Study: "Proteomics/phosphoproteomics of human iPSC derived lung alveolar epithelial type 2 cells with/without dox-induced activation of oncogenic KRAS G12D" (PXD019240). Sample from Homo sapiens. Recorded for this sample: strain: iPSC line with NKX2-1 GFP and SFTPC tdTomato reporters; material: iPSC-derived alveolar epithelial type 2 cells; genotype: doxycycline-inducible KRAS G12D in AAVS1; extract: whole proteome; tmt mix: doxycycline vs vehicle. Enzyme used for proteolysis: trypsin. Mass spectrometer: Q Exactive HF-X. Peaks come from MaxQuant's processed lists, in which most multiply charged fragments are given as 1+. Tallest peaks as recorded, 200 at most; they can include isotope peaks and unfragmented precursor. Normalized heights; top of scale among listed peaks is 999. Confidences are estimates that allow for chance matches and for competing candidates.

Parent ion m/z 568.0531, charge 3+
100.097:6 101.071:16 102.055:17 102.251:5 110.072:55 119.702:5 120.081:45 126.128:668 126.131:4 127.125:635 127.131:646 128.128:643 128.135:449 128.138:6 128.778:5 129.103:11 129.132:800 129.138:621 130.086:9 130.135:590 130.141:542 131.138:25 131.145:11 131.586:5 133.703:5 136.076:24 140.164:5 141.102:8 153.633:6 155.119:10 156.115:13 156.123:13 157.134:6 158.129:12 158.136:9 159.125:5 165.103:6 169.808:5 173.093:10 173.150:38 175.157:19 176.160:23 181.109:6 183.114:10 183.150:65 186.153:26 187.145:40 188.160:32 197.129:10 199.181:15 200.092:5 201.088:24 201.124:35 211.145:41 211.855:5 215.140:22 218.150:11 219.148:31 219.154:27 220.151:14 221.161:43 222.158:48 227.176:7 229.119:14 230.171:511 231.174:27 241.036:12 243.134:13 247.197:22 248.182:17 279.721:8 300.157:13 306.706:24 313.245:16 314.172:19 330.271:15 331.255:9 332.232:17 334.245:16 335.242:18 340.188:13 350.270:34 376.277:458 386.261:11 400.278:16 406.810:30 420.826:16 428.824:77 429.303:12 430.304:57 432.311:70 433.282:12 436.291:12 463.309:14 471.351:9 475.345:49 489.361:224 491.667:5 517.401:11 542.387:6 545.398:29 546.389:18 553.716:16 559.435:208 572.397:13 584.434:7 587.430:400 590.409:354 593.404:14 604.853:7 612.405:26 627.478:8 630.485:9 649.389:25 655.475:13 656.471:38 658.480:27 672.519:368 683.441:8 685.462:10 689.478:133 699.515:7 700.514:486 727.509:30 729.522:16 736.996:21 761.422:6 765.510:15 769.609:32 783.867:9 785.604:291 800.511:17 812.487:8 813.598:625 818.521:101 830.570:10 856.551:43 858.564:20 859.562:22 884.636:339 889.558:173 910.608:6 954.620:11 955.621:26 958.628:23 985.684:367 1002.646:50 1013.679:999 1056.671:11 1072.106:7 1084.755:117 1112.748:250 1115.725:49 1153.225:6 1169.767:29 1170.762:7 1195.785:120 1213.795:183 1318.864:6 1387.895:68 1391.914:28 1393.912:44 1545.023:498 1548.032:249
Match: [TMT6plex]-K[TMT6plex]LLAEVTLK[TMT6plex]
P(correct): 0.99
Modified residues: a TMT 6/10/11-plex tag on the N-terminus, a TMT 6/10/11-plex tag on K1 and a TMT 6/10/11-plex tag on K9
Molecular formula: C71[13C]12H147N14[15N]3O19
Theoretical neutral mass: 1701.1373 Da
Protein's organism: Homo sapiens
Residues whose order the peaks leave open: none
Ion assignments:
376.277  y1
489.361  y2
590.409  y3
689.478  y4
818.521  y5
889.558  y6
1002.646  y7
1115.725  y8
587.430  b1
700.514  b2
813.598  b3
884.636  b4
1013.679  b5
1112.748  b6
1213.795  b7
471.351  y2-H2O
572.397  y3-H2O
800.511  y5-H2O
1195.785  b7-H2O
559.435  a1
672.519  a2
785.604  a3
985.684  a5
1084.755  a6
173.093  int AE-CO
183.114  int VT-H2O
187.145  int TL-CO
197.129  int TL-H2O
199.181  int LL-CO
201.088  int AE
201.124  int VT
215.140  int TL
227.176  int LL
229.119  int EV
300.157  int AEV
314.172  int LAE
102.055  imm(E)
230.171  tag ion
126.128  reporter ion
126.131  reporter ion
127.125  reporter ion
127.131  reporter ion
128.128  reporter ion
128.135  reporter ion
128.138  reporter ion
129.132  reporter ion
129.138  reporter ion
130.135  reporter ion
130.141  reporter ion
131.138  reporter ion
131.145  reporter ion
231.174  tag ion 13C